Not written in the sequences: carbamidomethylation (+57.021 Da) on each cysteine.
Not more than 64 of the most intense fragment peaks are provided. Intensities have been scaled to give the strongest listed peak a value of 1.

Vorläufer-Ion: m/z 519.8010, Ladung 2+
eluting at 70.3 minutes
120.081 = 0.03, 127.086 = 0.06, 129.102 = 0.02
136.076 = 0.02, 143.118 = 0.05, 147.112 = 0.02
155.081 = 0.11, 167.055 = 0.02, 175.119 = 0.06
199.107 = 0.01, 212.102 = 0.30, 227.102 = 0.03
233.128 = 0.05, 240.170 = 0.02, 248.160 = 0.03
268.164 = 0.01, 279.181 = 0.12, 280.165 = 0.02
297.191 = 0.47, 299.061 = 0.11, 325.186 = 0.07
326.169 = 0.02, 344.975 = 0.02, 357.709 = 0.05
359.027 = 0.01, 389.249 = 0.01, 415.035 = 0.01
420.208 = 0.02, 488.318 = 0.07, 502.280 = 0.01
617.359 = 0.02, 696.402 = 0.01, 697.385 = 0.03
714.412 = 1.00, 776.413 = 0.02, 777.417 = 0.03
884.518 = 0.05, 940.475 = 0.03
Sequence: GPGIPEVTLR
ID confidence: firm, 99%
Modified residues: none
Precursor error: +0.5 ppm
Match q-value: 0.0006
Protein: Dipeptidyl peptidase 4 (DPP4, A0A2B4S1H3)
Residues: 430-439
Protein's organism: Stylophora pistillata
Measured neutral mass: 1037.587 Da
Order not fixed by the main ion series: G1-P2, T8-L9
Fragment ions:
120.081 = 0.03 = unassigned, 127.086 = 0.06 = a2, 129.102 = 0.02 = unassigned
136.076 = 0.02 = unassigned, 143.118 = 0.05 = unassigned, 147.112 = 0.02 = unassigned
155.081 = 0.11 = b2, 167.055 = 0.02 = unassigned, 175.119 = 0.06 = y1
199.107 = 0.01 = internal PE-CO, 212.102 = 0.30 = b3, 227.102 = 0.03 = internal PE
233.128 = 0.05 = unassigned, 240.170 = 0.02 = unassigned, 248.160 = 0.03 = unassigned
268.164 = 0.01 = internal PGI, 279.181 = 0.12 = unassigned, 280.165 = 0.02 = unassigned
297.191 = 0.47 = a4, 299.061 = 0.11 = unassigned, 325.186 = 0.07 = b4
326.169 = 0.02 = internal PEV, 344.975 = 0.02 = unassigned, 357.709 = 0.05 = y6^2
359.027 = 0.01 = unassigned, 389.249 = 0.01 = y3, 415.035 = 0.01 = unassigned
420.208 = 0.02 = unassigned, 488.318 = 0.07 = y4, 502.280 = 0.01 = unassigned
617.359 = 0.02 = y5, 696.402 = 0.01 = y6-H2O, 697.385 = 0.03 = y6-NH3
714.412 = 1.00 = y6, 776.413 = 0.02 = unassigned, 777.417 = 0.03 = unassigned
884.518 = 0.05 = y8, 940.475 = 0.03 = unassigned

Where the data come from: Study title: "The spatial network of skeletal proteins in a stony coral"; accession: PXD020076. Sample species: Stylophora pistillata. The sample: material: skeleton (cleaned skeletal powder); treatment: BS3 cross-linking; extract: EDTA-insoluble skeletal organic matrix. Proteolytic enzyme: trypsin. The mass spectrometer used for acquisition was Q Exactive HF.